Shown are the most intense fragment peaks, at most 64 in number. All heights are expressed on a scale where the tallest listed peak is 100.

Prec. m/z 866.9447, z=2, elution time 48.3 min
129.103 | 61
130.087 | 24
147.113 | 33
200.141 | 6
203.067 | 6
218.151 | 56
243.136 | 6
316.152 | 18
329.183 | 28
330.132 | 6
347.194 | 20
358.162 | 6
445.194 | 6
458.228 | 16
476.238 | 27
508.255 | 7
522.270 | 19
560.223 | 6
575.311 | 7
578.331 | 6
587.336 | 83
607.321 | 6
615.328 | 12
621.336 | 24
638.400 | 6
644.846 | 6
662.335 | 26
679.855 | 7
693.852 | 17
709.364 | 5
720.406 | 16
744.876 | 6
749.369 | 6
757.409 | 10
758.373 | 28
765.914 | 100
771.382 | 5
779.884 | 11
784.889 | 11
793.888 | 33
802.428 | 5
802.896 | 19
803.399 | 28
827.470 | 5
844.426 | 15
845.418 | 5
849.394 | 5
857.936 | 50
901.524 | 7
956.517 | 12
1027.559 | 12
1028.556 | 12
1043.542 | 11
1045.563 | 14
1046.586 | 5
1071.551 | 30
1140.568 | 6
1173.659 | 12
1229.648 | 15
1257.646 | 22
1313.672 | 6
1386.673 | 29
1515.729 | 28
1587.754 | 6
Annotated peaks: {"y1": 147.113, "y2": 218.151, "y3": 347.194, "y4": 476.238, "y5": 575.311, "y6": 662.335, "y9": 1045.563, "y10": 1173.659, "y10++": 587.336, "y11++": 644.846, "y12++": 709.364, "y13++": 765.914, "b2": 203.067, "b3": 316.152, "b4": 445.194, "b5": 560.223, "b7": 844.426, "b9": 1071.551, "b11": 1257.646, "b12": 1386.673, "b12++": 693.852, "b13": 1515.729, "b13++": 758.373, "b14++": 793.888, "y1-H2O": 129.103, "y1-NH3": 130.087, "y2-H2O": 200.141, "y3-H2O": 329.183, "y4-H2O": 458.228, "y9-H2O": 1027.559, "y9-NH3": 1028.556, "y10-H2O++": 578.331, "y13-NH3++": 757.409, "b10-H2O": 1140.568, "b13-H2O++": 749.369, "b14-H2O++": 784.889, "a11": 1229.648, "prec-H2O++": 857.936, "int LE": 243.136, "int EEA": 330.132, "int DLE": 358.162}
First choice: SDLEDKRQVSVEEAK (0.99)
Modified residues: none | Mass error: +6.3 ppm | Source protein: Ras-related protein Ral-A (RALA, P11233) | Protein positions: 129-143 | Taxon: Homo sapiens | Measured neutral mass: 1731.875 Da | Order not fixed by the main ion series: S1-D2, Q8-V9

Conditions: Source species: Homo sapiens. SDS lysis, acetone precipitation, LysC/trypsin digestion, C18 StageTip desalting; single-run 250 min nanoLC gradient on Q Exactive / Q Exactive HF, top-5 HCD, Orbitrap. Protease for the digest: trypsin. Fragmentation type: HCD.